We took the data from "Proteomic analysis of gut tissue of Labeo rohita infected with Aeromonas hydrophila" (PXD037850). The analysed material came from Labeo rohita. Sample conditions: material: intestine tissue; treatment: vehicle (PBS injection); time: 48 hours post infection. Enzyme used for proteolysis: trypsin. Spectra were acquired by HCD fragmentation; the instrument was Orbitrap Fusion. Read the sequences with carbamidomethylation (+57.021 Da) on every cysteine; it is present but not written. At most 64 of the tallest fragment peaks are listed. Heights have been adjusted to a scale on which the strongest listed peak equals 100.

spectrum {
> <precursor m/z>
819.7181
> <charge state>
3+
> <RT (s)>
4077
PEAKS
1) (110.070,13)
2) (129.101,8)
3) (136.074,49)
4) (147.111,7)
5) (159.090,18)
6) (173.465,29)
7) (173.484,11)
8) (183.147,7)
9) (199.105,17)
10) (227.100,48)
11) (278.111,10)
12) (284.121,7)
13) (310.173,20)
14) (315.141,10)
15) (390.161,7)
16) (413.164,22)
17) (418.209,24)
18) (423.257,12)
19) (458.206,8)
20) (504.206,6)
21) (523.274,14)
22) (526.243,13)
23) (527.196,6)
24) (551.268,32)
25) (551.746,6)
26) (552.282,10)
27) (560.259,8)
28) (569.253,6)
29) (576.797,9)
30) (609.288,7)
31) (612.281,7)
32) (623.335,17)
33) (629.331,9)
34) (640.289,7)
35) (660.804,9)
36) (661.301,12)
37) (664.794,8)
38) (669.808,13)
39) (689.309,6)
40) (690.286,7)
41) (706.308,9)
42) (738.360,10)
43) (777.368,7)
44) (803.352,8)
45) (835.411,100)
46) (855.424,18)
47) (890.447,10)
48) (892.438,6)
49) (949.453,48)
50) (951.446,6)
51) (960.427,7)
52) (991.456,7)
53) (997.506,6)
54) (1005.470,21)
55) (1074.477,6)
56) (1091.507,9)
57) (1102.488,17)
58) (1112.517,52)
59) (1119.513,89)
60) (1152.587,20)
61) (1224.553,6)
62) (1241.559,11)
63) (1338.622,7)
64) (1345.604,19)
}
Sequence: GAWVHPEIDNPEYNPDAEIYK
Chance of being right: 0.99
Matched intensity: 80% | Cleavages seen: 15 of 20 | Observed mass: 2456.132 Da | Residues whose order the peaks leave open: G1-W3, V4-H5, P6-E7, A17-E18
Explained peaks: 835.411 y7, 1119.513 b10, 1112.517 y9, 136.074 imm(Y), 949.453 y8, 227.100 PE internal, 551.268 b5, 418.209 y7^2+, 413.164 PDAE internal, 1005.470 b9, 310.173 y2, 1345.604 b12, 159.090 imm(W), 199.105 PE-CO internal, 623.335 y5, 1102.488 b10-NH3, 523.274 a5, 526.243 PDAEI internal, 110.070 imm(H), 669.808 y11^2+, 423.257 y3, 661.301 y11-NH3^2+, 1241.559 y10, 890.447 b8, 278.111 YN internal, 738.360 y6, 315.141 b3, 660.804 y11-H2O^2+, 560.259 b10^2+, 129.101 y1-H2O, 664.794 b12-NH3^2+, 803.352 b14-NH3^2+, 390.161 PEY internal, 612.281 y10-H2O^2+, 284.121 PDA internal, 147.111 y1, 777.368 b7, 551.746 b10-NH3^2+, 569.253 PEIDN internal, 1074.477 b19^2+, 504.206 NPEY internal, 689.309 PDAEIY internal